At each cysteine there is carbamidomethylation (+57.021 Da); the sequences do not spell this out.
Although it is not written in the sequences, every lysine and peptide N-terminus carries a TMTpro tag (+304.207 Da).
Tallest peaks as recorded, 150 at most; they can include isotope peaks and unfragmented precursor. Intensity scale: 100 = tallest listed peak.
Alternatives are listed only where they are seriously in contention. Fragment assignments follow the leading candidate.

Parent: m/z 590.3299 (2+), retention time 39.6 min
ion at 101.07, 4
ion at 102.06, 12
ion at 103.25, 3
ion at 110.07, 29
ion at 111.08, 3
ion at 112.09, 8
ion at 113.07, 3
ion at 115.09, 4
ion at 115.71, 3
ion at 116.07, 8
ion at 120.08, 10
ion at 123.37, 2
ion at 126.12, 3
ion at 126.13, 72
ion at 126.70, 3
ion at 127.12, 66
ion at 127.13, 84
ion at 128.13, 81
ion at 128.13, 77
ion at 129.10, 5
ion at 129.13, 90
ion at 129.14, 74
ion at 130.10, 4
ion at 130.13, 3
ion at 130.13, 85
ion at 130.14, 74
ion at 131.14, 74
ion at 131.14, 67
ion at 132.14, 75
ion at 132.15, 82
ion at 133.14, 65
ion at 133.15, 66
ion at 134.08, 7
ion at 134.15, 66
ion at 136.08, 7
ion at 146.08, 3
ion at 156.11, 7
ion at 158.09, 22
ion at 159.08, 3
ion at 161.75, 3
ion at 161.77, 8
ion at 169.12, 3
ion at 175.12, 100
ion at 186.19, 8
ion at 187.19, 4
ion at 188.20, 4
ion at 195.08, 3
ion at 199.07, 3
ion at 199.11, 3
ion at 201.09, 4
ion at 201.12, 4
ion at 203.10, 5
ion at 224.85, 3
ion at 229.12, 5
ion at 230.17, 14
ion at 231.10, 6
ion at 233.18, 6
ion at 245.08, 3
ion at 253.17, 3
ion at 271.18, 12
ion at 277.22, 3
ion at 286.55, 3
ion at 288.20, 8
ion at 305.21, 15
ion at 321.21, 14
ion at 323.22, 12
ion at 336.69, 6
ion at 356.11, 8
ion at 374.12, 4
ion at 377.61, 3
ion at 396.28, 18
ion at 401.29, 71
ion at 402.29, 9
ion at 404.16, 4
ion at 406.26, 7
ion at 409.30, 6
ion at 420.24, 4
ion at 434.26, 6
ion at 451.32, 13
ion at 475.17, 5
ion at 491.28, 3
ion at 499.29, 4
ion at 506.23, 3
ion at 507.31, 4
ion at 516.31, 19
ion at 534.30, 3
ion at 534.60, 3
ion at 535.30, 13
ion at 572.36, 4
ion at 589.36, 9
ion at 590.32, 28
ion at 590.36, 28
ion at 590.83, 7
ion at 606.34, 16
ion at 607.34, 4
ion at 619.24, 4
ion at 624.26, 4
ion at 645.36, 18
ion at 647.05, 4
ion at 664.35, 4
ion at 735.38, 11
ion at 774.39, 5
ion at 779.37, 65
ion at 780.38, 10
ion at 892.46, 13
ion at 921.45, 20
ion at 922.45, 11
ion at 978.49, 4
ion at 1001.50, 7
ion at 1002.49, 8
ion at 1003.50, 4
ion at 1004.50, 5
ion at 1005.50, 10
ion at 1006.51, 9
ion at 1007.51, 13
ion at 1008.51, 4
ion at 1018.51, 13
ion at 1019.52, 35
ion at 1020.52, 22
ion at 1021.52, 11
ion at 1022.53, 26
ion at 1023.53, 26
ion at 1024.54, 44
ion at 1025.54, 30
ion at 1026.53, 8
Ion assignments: y1 +R (175.12); y2 +L (288.20); y3 +I (401.29); y4 +D (516.31); y5 +E (645.36); y6 +E (774.39); b1 +T (406.26); b2 +E (535.30); b3 +E (664.35); b4 +D (779.37); b5 +I (892.46); y1-NH3 (158.09); y2-NH3 (271.18); y4-NH3 (499.29); a2 (507.31); int EED-H2O (356.11); int EED (374.12); E immonium (102.06); R-NH3 immonium (112.09); tag ion (305.21); reporter ion (126.12); reporter ion (126.13); reporter ion (127.12); reporter ion (127.13); reporter ion (128.13); reporter ion (128.13); reporter ion (129.13); reporter ion (129.14); reporter ion (130.13); reporter ion (130.13); reporter ion (130.14); reporter ion (131.14); reporter ion (131.14); reporter ion (132.14); reporter ion (132.15); reporter ion (133.14); reporter ion (133.15); reporter ion (134.15); y3 isotope (402.29); b4 isotope (780.38)
Best candidate: TEEDILR (99%)
Formula: C44[13C]7H87N11[15N]2O18; Calculated monoisotopic mass: 1178.6468 Da; Mass error: -1.3 ppm; Explained intensity: 69%; Bonds covered: 6 of 6; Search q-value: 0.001; Protein: AP-1 complex-associated regulatory protein (AP1AR, Q63HQ0); Protein positions: 228-234; Species: Homo sapiens

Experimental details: Sample origin: Homo sapiens. Sample details: strain: PC3; fraction: 18. Enzymatic digestion was performed using trypsin. Instrument and fragmentation method: Q Exactive, HCD.